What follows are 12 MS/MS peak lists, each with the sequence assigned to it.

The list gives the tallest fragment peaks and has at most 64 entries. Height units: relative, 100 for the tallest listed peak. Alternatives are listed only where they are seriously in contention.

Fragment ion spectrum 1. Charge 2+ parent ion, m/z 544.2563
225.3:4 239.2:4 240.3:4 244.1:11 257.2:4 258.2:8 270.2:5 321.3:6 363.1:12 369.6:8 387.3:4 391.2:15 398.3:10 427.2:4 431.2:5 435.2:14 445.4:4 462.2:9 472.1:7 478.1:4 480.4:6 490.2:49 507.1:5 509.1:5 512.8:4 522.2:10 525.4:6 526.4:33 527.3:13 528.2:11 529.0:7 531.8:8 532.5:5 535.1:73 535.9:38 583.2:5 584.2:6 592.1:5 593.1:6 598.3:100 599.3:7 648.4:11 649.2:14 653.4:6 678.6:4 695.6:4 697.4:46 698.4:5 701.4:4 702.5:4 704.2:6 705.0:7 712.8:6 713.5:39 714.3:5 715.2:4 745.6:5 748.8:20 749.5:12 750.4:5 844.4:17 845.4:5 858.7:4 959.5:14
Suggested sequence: AGDFVYNSSK, probability 0.99
Assignments: 244.1 b3 | 321.3 y3 | 363.1 a4 | 391.2 b4 | 435.2 y4 | 462.2 a5 | 490.2 b5 | 535.1 precursor-18^2 | 598.3 y5 | 599.3 y5 M+1 | 653.4 b6 | 697.4 y6 | 698.4 y6 M+1 | 844.4 y7 | 845.4 y7 M+1 | 959.5 y8

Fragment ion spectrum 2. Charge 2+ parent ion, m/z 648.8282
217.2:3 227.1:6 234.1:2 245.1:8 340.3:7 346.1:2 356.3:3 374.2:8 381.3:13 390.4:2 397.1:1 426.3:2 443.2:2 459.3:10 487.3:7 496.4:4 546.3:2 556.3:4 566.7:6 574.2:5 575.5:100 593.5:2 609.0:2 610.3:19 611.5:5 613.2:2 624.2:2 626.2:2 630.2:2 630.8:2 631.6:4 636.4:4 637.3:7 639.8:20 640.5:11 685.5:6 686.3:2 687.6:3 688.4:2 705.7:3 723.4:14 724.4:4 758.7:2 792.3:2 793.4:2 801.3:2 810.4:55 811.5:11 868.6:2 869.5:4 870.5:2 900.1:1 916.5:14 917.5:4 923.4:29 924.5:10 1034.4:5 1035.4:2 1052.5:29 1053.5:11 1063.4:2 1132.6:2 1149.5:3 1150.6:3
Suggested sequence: FPELSLNDFSK, probability 0.99
Assignments: 227.1 b2-18 | 234.1 y2 | 245.1 b2 | 356.3 b3-18 | 374.2 b3 | 381.3 y3 | 459.3 a4 | 487.3 b4 | 496.4 y4 | 556.3 b5-18 | 574.2 b5 | 575.5 y10^2 | 610.3 y5 | 611.5 y5 M+1 | 639.8 precursor-18^2 | 723.4 y6 | 724.4 y6 M+1 | 810.4 y7 | 811.5 y7 M+1 | 916.5 b8 | 917.5 b8 M+1 | 923.4 y8 | 924.5 y8 M+1 | 1052.5 y9 | 1053.5 y9 M+1 | 1149.5 y10 | 1150.6 b10

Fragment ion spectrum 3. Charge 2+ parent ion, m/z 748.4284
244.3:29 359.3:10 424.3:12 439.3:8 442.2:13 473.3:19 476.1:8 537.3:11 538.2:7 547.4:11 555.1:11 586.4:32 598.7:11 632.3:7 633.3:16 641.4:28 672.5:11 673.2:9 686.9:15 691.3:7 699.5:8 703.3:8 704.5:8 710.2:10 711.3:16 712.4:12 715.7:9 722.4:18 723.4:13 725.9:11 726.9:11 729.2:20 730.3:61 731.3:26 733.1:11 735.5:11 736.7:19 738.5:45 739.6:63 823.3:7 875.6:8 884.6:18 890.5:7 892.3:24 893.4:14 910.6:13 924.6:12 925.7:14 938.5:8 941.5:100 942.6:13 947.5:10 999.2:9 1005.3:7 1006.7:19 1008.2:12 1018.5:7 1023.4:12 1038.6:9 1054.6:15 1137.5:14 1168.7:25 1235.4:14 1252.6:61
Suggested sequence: ITINLGQGILNDPK, probability 0.99
Assignments: 244.3 y2 | 359.3 y3 | 424.3 b4-18 | 442.2 b4 | 473.3 y4 | 537.3 b5-18 | 586.4 y5 | 632.3 y12-18^2 | 641.4 y12^2 | 699.5 y6 | 722.4 b7-18 | 739.6 precursor-18^2 | 884.6 y8 | 910.6 b9 | 941.5 y9 | 942.6 y9 M+1 | 1006.7 b10-17 | 1054.6 y10 | 1168.7 y11 | 1252.6 b12

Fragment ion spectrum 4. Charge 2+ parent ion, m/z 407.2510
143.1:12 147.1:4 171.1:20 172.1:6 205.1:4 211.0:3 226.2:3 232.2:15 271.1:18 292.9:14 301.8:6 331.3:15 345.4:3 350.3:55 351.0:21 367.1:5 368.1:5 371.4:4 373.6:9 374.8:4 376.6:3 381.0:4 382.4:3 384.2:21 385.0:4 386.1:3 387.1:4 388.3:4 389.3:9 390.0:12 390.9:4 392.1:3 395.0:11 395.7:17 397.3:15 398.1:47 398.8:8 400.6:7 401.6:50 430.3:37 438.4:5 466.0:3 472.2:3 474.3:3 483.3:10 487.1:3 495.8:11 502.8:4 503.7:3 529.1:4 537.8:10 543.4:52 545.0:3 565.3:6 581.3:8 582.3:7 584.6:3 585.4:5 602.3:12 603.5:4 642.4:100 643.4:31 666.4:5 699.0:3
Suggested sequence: GNVIVVGR, probability 0.99
Assignments: 232.2 y2 | 271.1 b3 | 331.3 y3 | 367.1 b4-17 | 384.2 b4 | 385.0 b4 M+1 | 398.1 precursor-18^2 | 430.3 y4 | 483.3 b5 | 543.4 y5 | 565.3 b6-17 | 642.4 y6 | 643.4 y6 M+1

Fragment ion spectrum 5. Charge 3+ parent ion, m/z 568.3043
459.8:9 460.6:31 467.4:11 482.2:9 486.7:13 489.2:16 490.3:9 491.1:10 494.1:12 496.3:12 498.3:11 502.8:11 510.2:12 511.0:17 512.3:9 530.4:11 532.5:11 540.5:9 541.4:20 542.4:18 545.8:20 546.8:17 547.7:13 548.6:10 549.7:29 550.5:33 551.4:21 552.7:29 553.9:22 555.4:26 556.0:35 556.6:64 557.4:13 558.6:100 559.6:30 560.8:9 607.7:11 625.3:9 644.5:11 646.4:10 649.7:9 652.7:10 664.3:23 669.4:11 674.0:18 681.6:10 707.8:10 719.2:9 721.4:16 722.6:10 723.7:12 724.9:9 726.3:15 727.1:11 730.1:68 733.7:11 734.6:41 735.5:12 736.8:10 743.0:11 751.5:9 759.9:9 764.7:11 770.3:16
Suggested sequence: LINEAQTYANDILPK, probability 0.85
Assignments: 467.4 y8^2 or b8^2 | 770.3 b7 or y7

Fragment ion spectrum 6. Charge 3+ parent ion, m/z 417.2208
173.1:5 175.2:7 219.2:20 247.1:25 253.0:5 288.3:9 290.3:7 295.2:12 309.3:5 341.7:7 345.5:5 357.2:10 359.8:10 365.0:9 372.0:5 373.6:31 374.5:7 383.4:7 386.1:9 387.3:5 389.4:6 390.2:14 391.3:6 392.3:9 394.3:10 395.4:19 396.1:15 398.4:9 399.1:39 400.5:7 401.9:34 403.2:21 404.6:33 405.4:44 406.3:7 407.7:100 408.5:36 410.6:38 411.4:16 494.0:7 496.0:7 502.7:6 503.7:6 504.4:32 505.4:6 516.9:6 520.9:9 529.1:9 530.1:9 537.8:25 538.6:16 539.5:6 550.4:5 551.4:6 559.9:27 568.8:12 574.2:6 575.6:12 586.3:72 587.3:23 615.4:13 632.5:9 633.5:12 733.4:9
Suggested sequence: IKDM[Oxidation]IETLDR, probability 0.99
Assignments: 175.2 y1 | 290.3 y2 | 357.2 b3 | 365.0 b6-18^2 or y6-18^2 | 373.6 y6^2 or b6^2 | 403.2 y3 | 504.4 y4 or b4 | 568.8 y9^2 | 633.5 y5

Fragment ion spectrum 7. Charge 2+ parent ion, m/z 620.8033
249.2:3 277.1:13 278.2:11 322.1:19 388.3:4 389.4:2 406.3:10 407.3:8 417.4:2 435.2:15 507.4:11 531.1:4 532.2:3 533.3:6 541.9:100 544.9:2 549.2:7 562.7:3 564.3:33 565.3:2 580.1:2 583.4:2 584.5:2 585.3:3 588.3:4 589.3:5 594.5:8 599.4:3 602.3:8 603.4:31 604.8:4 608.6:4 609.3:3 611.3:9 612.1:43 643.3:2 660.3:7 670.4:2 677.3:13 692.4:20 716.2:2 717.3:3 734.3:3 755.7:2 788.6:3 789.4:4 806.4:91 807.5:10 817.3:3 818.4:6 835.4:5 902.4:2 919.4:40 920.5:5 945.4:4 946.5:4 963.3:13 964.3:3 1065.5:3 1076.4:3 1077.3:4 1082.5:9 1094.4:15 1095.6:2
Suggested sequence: SAYINQGTQMK, probability 0.99
Assignments: 278.2 y2 | 322.1 b3 | 406.3 y3 | 435.2 b4 | 507.4 y4 | 541.9 y9^2 | 549.2 b5 | 564.3 y5 | 565.3 y5 M+1 | 612.1 precursor-18^2 | 660.3 b6-17 | 677.3 b6 | 692.4 y6 | 717.3 b7-17 | 734.3 b7 | 789.4 y7-17 | 806.4 y7 | 807.5 y7 M+1 | 818.4 b8-17 | 835.4 b8 | 902.4 y8-17 | 919.4 y8 | 920.5 y8 M+1 | 945.4 b9-18 | 963.3 b9 | 964.3 b9 M+1 | 1065.5 y9-17 | 1076.4 b10-18 | 1082.5 y9 | 1094.4 b10 | 1095.6 b10 M+1

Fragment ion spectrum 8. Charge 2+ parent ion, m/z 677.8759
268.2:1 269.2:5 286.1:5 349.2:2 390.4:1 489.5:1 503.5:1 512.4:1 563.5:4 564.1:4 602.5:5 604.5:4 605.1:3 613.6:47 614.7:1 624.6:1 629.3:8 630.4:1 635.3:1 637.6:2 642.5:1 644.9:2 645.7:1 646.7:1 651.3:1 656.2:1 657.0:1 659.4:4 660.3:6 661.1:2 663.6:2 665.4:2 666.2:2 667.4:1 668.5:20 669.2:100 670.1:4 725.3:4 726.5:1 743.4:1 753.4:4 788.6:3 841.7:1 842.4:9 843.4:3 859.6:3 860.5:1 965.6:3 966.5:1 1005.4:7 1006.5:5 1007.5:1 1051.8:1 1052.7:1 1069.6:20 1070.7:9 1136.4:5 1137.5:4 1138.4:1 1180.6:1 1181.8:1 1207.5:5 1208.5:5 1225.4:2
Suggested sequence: ERPLAGEIVSQR, probability 0.99
Assignments: 269.2 b2-17 | 602.5 y5 | 613.6 y11^2 | 669.2 precursor-18^2 | 725.3 a7 | 753.4 b7 | 788.6 y7 | 842.4 y8-17 | 843.4 y8-17 M+1 | 859.6 y8 | 860.5 y8 M+1 | 965.6 b9 | 966.5 b9 M+1 | 1069.6 y10 | 1070.7 y10 M+1

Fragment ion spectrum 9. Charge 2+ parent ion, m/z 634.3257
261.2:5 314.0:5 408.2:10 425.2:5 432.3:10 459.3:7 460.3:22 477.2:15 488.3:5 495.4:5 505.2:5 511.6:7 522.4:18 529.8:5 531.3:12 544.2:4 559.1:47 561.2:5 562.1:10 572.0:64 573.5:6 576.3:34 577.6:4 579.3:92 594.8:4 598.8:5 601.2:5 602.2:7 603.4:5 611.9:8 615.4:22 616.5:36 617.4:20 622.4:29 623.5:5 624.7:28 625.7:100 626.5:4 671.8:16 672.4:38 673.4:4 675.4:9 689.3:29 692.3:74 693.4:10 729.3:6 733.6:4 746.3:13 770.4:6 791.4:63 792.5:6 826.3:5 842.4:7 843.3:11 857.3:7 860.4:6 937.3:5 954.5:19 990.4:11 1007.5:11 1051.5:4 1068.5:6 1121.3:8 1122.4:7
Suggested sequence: AGANYVLGNFNK, probability 0.99
Assignments: 261.2 y2 | 314.0 b4 | 408.2 y3 | 459.3 b5-18 | 460.3 b5-17 | 477.2 b5 | 505.2 y4-17 | 522.4 y4 | 576.3 b6 | 579.3 y5 | 598.8 y11^2 | 625.7 precursor-18^2 | 675.4 y6-17 | 689.3 b7 | 692.3 y6 | 693.4 y6 M+1 | 729.3 b8-17 | 746.3 b8 | 791.4 y7 | 792.5 y7 M+1 | 842.4 b9-18 | 843.3 b9-17 | 860.4 b9 | 954.5 y8 | 990.4 b10-17 | 1007.5 b10 | 1051.5 y9-17 | 1068.5 y9

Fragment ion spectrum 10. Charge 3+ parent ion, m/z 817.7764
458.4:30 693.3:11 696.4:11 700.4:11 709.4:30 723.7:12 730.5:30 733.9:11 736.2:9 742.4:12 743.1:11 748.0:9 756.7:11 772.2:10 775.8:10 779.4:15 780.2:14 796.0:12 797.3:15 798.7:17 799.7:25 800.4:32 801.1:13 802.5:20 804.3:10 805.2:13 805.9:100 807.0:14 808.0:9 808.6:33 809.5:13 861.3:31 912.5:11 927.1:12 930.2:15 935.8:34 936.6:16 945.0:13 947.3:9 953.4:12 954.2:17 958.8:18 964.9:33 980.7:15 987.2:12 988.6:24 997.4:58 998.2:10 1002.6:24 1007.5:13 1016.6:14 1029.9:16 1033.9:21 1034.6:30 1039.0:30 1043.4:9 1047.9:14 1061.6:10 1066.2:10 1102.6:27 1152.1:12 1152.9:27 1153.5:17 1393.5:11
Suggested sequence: TYTITINNIPYVTQVNASTPIK, probability 0.90
Assignments: 458.4 y4 | 693.3 b6 | 709.4 y13^2 | 730.5 y7 | 748.0 b13^2 | 861.3 b15^2 | 954.2 b17^2 | 987.2 y18^2 | 997.4 b18^2 | 1016.6 b9-18 | 1034.6 b9 | 1153.5 b21^2

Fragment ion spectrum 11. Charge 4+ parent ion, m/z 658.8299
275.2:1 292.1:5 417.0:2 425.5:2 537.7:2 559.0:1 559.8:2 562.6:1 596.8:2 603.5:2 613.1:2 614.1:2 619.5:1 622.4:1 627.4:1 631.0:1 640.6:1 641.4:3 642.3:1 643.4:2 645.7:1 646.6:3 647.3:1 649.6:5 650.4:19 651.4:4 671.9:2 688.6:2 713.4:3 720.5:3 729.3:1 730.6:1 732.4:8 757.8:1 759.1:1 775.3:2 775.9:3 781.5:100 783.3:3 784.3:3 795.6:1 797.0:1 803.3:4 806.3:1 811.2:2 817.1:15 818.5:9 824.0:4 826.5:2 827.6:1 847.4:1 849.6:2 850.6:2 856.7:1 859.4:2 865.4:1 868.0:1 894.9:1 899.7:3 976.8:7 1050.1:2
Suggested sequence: YQFNQPHIFDSSQTILFAHNPK, probability 0.99
Assignments: 292.1 b2 | 713.4 y6 | 720.5 y13-18^2 | 732.4 y19^3 | 781.5 y20^3 | 826.5 y7 | 827.6 y7 M+1 | 976.8 y17^2

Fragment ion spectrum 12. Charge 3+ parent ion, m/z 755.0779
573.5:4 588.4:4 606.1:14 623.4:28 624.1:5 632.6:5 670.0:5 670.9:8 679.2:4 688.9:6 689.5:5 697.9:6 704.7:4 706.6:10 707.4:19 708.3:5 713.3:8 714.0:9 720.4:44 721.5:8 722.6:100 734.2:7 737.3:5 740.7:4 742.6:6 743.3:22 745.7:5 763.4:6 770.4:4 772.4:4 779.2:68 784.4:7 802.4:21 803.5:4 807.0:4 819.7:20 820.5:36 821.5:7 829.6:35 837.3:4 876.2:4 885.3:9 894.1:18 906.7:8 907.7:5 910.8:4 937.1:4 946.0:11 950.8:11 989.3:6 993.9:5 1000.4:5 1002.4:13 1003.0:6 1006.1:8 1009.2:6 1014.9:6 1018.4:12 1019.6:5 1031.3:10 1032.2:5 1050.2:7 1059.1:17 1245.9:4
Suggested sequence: SFELETLPTPELSVFEALLK, probability 0.99
Assignments: 573.5 y5 | 606.1 b5 | 707.4 b6 | 708.3 b6 M+1 | 720.4 y6 | 721.5 y6 M+1 | 722.6 y13^2 | 779.2 y14^2 | 802.4 b7-18 or y7-17 | 819.7 y7 | 820.5 b7 | 821.5 b7 M+1 | 829.6 y15^2 | 894.1 y16^2 | 906.7 y8 | 907.7 y8 M+1 | 946.0 b17^2 | 950.8 y17^2 | 1002.4 b18^2 | 1018.4 b9 | 1059.1 b19^2 | 1245.9 y11

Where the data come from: Species in the dataset: Bathymodiolus thermophilus and Bathymodiolus azoricus. Protein cleavage by trypsin. Fragments were measured at unit resolution, so match them within 0.5 m/z.